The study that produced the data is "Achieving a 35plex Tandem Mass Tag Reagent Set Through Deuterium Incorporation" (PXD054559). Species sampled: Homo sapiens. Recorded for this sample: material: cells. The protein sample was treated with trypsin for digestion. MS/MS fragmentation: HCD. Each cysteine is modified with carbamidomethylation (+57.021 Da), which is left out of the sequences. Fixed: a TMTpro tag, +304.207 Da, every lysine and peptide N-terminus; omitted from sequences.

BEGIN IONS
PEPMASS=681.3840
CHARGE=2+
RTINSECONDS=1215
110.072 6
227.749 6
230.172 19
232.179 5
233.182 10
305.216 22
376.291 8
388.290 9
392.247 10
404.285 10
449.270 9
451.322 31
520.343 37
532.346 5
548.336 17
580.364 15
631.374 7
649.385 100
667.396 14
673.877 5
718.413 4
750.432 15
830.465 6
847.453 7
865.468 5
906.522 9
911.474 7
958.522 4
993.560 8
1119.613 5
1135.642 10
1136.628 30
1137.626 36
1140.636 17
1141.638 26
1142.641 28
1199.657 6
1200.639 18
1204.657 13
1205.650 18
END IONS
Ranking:
  SGVM[Oxidation]SEK | 99%
Modifications: oxidation on M4
Calculated mass: 1360.7517 Da
Error: +1.2 ppm
Matched intensity: 47%
Bonds covered: 6 of 6
From protein: H/ACA ribonucleoprotein complex subunit DKC1 (DKC1, O60832)
Residues: 251-257
Taxon: Homo sapiens
Precursor neutral mass: 1360.753 Da
What each peak is:
305.216	intact tag
392.247	b1
449.270	b2
451.322	y1
520.343	a3
548.336	b3
580.364	y2
631.374	b4-CH4SO
649.385	y3-H2O
667.396	y3
750.432	y4-CH4SO
847.453	b6-CH4SO
906.522	y6-CH4SO